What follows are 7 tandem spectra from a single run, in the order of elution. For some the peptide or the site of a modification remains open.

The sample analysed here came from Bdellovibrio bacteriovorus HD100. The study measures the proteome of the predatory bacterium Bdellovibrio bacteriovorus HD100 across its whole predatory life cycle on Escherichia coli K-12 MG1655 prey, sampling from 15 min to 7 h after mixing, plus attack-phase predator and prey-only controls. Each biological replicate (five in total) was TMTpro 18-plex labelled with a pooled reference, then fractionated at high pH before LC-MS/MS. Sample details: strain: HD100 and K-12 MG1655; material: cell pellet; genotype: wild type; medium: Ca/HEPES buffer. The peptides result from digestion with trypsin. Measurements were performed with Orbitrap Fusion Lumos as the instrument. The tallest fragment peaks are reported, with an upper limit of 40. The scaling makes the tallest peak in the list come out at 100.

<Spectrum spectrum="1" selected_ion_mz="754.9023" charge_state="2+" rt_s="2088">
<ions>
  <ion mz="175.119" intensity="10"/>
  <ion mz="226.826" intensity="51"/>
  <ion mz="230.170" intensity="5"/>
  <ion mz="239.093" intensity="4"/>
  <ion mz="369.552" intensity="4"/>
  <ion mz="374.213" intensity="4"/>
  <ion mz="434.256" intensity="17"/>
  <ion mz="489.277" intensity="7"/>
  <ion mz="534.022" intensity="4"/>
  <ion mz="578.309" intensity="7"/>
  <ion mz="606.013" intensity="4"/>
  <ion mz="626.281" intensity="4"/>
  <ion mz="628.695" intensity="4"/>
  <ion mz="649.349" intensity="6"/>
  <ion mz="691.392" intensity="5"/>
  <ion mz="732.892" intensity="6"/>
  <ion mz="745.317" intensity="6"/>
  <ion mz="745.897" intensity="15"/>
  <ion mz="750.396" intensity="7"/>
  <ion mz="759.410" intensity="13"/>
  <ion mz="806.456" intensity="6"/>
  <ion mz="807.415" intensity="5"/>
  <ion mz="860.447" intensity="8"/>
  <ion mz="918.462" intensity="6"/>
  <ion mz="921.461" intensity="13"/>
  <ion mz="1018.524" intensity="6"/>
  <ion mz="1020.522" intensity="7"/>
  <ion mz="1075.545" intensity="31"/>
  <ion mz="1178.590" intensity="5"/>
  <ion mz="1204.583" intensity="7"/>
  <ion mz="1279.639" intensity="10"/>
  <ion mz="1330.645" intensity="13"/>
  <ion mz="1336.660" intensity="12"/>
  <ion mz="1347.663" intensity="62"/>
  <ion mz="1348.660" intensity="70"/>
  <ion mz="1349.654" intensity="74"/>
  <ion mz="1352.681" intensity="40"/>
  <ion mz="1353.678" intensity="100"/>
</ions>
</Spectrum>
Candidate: [+304.2071]-EGSATGGGVGTVGR (prob. 99%)
Modifications: a TMTpro tag on the N-terminus
Precursor error: -1.0 ppm
Explained intensity: 24%
Cleavages seen: 10 of 13
Protein: AgmX/PglI C-terminal domain-containing protein (Bd1476, Q6MMZ3)
Neutral mass: 1507.790 Da
Ion assignments: 175.119 -> y1 +R, 489.277 -> y5, 759.410 -> y9, 860.447 -> y10 +T, 1018.524 -> y12 +SA, 1075.545 -> y13 +G, 434.256 -> b1 +[+304.2071]-E, 578.309 -> b3 +GS, 649.349 -> b4 +A, 750.396 -> b5 +T, 807.415 -> b6 +G, 921.461 -> b8 +GG, 1020.522 -> b9 +V, 1178.590 -> b11 +GT, 745.897 -> precursor-H2O²⁺

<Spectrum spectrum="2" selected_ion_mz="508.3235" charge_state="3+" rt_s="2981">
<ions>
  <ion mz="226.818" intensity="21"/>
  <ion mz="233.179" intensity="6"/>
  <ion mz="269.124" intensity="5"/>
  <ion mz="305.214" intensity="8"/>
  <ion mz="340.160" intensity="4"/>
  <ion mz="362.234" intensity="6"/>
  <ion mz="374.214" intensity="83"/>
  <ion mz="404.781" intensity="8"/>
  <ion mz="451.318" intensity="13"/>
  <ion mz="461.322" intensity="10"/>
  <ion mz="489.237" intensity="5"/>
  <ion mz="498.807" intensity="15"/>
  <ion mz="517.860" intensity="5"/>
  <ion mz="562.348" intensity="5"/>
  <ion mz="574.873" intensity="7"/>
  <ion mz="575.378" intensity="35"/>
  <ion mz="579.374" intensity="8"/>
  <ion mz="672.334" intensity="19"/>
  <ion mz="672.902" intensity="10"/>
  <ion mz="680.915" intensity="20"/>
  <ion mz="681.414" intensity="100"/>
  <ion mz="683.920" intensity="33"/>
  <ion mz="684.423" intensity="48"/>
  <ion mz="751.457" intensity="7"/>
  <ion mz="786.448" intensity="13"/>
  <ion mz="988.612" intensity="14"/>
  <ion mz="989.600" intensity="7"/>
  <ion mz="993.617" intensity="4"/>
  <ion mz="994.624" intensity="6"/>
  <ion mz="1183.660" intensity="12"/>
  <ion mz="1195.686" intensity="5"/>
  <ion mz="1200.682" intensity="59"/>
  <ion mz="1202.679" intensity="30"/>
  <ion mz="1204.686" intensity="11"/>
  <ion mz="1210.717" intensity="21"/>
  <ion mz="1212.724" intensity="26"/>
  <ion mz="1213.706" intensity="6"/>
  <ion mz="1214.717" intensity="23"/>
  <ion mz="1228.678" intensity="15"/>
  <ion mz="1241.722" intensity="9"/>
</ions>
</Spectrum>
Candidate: [+304.2071]-K[+304.2071]ALLDAQR (prob. 99%)
Modifications: a TMTpro tag on the N-terminus and a TMTpro tag on K1
Precursor error: -0.1 ppm
Explained intensity: 23%
Cleavages seen: 5 of 7
Protein: Cytidylate kinase (cmk, Q6MP09)
Neutral mass: 1521.949 Da
Ion assignments: 374.214 -> y3 +AQR, 489.237 -> y4 +D, 786.448 -> y7 +ALL, 404.781 -> b2²⁺ +[+304.2071]-K[+304.2071]A, 461.322 -> b3²⁺ +L, 517.860 -> b4²⁺ +L, 575.378 -> b5²⁺ +D, 305.214 -> cleaved tag

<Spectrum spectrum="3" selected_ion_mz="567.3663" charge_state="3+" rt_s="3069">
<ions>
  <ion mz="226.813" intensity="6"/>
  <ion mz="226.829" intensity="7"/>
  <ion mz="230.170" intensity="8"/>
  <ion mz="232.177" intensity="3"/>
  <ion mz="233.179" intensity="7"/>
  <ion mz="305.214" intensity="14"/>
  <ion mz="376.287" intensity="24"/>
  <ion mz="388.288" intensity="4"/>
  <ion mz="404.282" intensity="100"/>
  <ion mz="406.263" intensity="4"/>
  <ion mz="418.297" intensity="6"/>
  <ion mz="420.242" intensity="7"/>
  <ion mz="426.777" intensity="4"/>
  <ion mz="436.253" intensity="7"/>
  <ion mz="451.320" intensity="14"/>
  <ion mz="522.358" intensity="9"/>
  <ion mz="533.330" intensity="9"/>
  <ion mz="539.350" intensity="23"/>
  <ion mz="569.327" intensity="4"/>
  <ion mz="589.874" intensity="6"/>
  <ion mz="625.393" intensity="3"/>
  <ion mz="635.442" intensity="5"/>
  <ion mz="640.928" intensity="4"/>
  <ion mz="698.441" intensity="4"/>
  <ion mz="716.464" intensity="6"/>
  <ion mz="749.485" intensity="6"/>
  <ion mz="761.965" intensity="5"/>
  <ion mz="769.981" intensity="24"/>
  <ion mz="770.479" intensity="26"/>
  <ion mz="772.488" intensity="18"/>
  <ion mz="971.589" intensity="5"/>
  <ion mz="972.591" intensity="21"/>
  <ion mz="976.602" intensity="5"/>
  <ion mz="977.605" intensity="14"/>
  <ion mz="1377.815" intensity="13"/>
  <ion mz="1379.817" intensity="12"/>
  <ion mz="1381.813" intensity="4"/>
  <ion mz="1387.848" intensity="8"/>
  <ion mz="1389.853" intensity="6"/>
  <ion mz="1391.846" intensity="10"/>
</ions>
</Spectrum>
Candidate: [+304.2071]-DK[+304.2071]VNLAK[+304.2071] (prob. 70%); alternatively [+304.2071]-DK[+304.2071]VNIAK[+304.2071] (prob. 20%)
Neutral mass: 1699.077 Da
Ion assignments, assuming the first: 451.320 -> y1 +K[+304.2071], 522.358 -> y2 +A, 635.442 -> y3 +L, 749.485 -> y4 +N, 640.928 -> y6²⁺ +K[+304.2071]V, 420.242 -> b1 +[+304.2071]-D, 426.777 -> b2²⁺ +K[+304.2071], 533.330 -> b4²⁺ +VN, 589.874 -> b5²⁺ +L, 625.393 -> b6²⁺ +A, 305.214 -> cleaved tag

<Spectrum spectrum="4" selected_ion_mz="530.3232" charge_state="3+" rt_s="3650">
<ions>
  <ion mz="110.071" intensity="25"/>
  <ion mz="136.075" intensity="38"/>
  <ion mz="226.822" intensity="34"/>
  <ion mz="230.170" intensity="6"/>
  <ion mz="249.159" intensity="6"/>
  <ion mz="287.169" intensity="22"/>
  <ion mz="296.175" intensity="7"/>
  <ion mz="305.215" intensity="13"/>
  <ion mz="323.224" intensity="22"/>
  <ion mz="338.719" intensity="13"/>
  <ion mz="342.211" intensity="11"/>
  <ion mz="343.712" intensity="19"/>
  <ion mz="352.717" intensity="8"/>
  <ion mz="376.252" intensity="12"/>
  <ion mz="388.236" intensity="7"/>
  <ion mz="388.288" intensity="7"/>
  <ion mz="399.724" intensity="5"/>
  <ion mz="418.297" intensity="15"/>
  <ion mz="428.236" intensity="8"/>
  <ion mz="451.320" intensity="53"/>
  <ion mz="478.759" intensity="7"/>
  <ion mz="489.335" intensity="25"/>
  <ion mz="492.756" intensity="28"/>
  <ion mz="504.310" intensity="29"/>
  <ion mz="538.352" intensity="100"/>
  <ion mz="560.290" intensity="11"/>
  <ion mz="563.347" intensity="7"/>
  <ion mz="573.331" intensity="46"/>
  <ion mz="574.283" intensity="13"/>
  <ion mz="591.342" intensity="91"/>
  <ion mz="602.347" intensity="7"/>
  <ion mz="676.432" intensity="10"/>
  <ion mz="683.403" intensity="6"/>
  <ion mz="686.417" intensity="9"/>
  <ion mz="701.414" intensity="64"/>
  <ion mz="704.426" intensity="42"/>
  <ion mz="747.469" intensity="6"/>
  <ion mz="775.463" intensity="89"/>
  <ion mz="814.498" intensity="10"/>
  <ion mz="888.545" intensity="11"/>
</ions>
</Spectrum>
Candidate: [+304.2071]-AQSIAIYSK[+304.2071] (prob. 99%)
Modifications: a TMTpro tag on the N-terminus and a TMTpro tag on K9
Precursor error: -0.2 ppm
Explained intensity: 67%
Cleavages seen: 8 of 8
Protein: HTH luxR-type domain-containing protein (Bd0093, Q6MRI6)
Neutral mass: 1587.948 Da
Ion assignments: 451.320 -> y1 +K[+304.2071], 538.352 -> y2 +S, 701.414 -> y3 +Y, 814.498 -> y4 +I, 376.252 -> b1 +[+304.2071]-A, 504.310 -> b2 +Q, 591.342 -> b3 +S, 704.426 -> b4 +I, 775.463 -> b5 +A, 888.545 -> b6 +I, 683.403 -> y3-H2O, 573.331 -> b3-H2O, 686.417 -> b4-H2O, 563.347 -> a3, 676.432 -> a4, 747.469 -> a5, 136.075 -> Y immonium, 305.215 -> cleaved tag

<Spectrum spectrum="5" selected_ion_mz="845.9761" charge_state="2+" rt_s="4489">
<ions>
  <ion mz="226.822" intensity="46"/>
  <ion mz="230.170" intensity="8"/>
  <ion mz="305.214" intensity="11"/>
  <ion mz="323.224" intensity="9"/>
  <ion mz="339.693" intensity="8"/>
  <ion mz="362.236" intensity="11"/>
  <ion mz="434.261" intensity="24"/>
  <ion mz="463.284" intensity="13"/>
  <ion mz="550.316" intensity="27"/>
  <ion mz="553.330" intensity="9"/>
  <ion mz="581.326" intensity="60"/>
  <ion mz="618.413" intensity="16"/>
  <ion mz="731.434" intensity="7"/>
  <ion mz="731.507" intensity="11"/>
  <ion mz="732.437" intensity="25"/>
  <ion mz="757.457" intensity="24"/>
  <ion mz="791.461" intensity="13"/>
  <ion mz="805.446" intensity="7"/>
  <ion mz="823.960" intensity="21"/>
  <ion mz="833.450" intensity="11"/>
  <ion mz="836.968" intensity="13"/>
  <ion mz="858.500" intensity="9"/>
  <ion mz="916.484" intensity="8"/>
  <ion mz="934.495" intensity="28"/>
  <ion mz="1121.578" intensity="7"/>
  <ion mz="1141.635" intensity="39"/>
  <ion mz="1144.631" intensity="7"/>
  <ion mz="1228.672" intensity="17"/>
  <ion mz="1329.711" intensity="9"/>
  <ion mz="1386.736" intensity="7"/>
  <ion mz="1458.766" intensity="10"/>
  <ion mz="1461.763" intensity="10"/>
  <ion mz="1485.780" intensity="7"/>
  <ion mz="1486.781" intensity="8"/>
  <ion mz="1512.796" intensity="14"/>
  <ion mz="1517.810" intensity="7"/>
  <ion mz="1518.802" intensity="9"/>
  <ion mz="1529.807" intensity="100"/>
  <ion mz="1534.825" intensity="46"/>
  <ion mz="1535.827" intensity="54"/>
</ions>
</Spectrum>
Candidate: [+304.2071]-GTSPWTPLITSAR (prob. 99%)
Modifications: a TMTpro tag on the N-terminus
Precursor error: +0.1 ppm
Explained intensity: 30%
Cleavages seen: 6 of 12
Protein: 2-hydroxymuconic semialdehyde dehydrogenase (Bd0581, Q6MQ98)
Neutral mass: 1689.938 Da
Ion assignments: 757.457 -> y7, 858.500 -> y8 +T, 1141.635 -> y10 +PW, 1228.672 -> y11 +S, 1329.711 -> y12 +T, 362.236 -> b1 +[+304.2071]-G, 463.284 -> b2 +T, 550.316 -> b3 +S, 833.450 -> b5 +PW, 934.495 -> b6 +T, 1144.631 -> b8 +PL, 916.484 -> b6-H2O, 836.968 -> precursor-H2O²⁺, 305.214 -> cleaved tag

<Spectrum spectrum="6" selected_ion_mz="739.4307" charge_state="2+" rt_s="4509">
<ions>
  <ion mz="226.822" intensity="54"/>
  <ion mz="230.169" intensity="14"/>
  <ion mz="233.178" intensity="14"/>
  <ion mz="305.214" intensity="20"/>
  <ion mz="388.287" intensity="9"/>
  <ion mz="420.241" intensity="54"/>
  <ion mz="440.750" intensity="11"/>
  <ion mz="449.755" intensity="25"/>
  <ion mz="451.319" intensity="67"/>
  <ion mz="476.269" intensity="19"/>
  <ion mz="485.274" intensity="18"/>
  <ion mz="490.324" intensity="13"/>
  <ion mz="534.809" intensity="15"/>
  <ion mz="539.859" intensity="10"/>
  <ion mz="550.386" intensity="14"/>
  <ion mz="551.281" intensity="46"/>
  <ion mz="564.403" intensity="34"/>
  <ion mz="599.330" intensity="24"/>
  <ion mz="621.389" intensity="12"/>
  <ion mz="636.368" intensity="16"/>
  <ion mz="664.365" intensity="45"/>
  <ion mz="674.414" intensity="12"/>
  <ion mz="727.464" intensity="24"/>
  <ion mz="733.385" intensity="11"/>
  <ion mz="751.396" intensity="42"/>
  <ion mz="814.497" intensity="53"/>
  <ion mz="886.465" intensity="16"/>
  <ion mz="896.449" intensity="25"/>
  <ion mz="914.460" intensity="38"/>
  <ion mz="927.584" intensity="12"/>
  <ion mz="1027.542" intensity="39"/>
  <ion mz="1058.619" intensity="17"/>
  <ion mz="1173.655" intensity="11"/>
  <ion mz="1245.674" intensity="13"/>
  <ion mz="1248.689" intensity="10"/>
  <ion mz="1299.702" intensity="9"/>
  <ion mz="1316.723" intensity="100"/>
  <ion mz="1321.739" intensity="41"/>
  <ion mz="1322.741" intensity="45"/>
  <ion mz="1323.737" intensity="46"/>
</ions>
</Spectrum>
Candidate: [+304.2071]-DMISYLK[+304.2071] (prob. 99%)
Modifications: a TMTpro tag on the N-terminus and a TMTpro tag on K7
Precursor error: -2.6 ppm
Explained intensity: 51%
Cleavages seen: 6 of 6
Protein: DNA 3'-5' helicase (pcrA, Q6MI36)
Neutral mass: 1476.847 Da
Ion assignments: 451.319 -> y1 +K[+304.2071], 564.403 -> y2 +L, 727.464 -> y3 +Y, 814.497 -> y4 +S, 927.584 -> y5 +I, 1058.619 -> y6 +M, 420.241 -> b1 +[+304.2071]-D, 551.281 -> b2 +M, 664.365 -> b3 +I, 751.396 -> b4 +S, 914.460 -> b5 +Y, 1027.542 -> b6 +L, 733.385 -> b4-H2O, 896.449 -> b5-H2O, 636.368 -> a3, 886.465 -> a5, 305.214 -> cleaved tag

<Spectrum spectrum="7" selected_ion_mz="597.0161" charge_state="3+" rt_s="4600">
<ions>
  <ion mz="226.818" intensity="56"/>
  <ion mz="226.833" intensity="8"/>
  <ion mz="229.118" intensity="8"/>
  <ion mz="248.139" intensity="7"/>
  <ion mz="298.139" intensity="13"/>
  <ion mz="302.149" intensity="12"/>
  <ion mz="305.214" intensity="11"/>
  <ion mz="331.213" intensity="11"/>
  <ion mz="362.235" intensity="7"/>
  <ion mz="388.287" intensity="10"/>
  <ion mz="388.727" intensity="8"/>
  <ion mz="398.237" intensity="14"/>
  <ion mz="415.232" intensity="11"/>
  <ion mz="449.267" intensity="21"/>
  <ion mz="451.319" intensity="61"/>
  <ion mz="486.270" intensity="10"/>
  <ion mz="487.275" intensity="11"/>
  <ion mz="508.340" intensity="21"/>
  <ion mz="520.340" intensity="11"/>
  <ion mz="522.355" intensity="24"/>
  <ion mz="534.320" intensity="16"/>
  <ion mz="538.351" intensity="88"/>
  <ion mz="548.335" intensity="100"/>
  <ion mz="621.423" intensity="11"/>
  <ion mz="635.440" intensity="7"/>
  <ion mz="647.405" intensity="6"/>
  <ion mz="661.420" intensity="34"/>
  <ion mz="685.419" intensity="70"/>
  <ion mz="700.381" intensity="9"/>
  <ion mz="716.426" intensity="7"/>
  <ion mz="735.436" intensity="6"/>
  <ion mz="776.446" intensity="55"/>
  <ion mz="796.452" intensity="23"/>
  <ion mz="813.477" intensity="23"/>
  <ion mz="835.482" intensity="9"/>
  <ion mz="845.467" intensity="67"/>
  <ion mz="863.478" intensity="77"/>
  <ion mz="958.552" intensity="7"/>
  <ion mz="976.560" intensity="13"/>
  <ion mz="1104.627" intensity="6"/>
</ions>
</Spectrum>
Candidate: [+304.2071]-GSVLDSIQFSK[+304.2071] (prob. 99%)
Modifications: a TMTpro tag on the N-terminus and a TMTpro tag on K11
Precursor error: -0.8 ppm
Explained intensity: 73%
Cleavages seen: 10 of 10
Protein: Ribosomal RNA large subunit methyltransferase H (rlmH, Q6MGS7)
Neutral mass: 1788.026 Da
Ion assignments: 451.319 -> y1 +K[+304.2071], 538.351 -> y2 +S, 685.419 -> y3 +F, 813.477 -> y4 +Q, 362.235 -> b1 +[+304.2071]-G, 449.267 -> b2 +S, 548.335 -> b3 +V, 661.420 -> b4 +L, 776.446 -> b5 +D, 863.478 -> b6 +S, 976.560 -> b7 +I, 1104.627 -> b8 +Q, 796.452 -> y4-NH3, 398.237 -> y4-H2O²⁺, 845.467 -> b6-H2O, 958.552 -> b7-H2O, 520.340 -> a3, 835.482 -> a6, 229.118 -> internal LD, 305.214 -> cleaved tag